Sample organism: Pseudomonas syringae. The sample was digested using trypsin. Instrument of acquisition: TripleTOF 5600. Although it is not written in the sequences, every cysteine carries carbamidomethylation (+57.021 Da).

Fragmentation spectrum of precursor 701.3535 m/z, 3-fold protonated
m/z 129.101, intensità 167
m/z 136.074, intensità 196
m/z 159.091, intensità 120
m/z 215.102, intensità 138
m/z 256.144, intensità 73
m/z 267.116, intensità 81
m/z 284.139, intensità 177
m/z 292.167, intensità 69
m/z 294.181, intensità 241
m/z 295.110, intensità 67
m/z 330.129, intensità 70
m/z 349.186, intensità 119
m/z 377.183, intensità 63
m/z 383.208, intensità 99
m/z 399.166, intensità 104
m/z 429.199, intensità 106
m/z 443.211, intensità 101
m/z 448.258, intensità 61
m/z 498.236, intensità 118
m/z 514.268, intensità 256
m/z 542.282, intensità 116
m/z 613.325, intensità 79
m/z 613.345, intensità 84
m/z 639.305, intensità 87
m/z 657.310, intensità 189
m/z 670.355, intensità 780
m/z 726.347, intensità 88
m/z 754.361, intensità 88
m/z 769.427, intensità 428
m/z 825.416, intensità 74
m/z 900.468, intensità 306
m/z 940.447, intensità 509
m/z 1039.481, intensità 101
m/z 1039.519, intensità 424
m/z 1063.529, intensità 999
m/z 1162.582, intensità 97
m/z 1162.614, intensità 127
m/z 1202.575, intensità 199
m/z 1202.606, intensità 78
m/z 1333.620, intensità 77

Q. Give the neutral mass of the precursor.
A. (m/z − 1.00728) × 3 = 2101.039 Da.

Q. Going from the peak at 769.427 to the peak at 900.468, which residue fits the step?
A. The gap is 131.041, which matches methionine (M), residue mass 131.040.

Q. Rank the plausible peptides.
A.
- VDVDIDPWVYMVGVGYKF: near certain

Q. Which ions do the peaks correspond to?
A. 1063.529: y9, 670.355: y6, 940.447: b8, 769.427: y7, 1039.519: b9, 900.468: y8, 514.268: y4, 294.181: y2, 1202.575: b10, 136.074: immonium Y, 657.310: b6, 284.139: int. PW, 215.102: b2, 159.091: immonium W, 349.186: int. GYK, 498.236: int. DPWV, 542.282: b5, 429.199: b4, 399.166: int. DPW, 443.211: int. DVDI, 383.208: int. PWV, 1162.582: y10, 754.361: b7, 639.305: b6-H2O, 267.116: int. YM-CO, 613.325: y5, 1333.620: b11, 256.144: int. PW-CO, 330.129: int. DVD, 292.167: int. YK, 295.110: int. YM, 377.183: int. GVGY, 448.258: int. VGYK

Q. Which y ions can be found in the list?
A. y2, y4, y5, y6, y7, y8, y9 and y10.

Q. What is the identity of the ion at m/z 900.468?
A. The ion at m/z 900.468 is y8, corresponding to the last 8 residues (MVGVGYKF), charge 1+.

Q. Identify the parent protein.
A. Outer membrane beta-barrel protein (YA0595_03605, A0AAW4DSW7), residues 211 to 228; the same sequence is also encoded elsewhere (other genes: 6).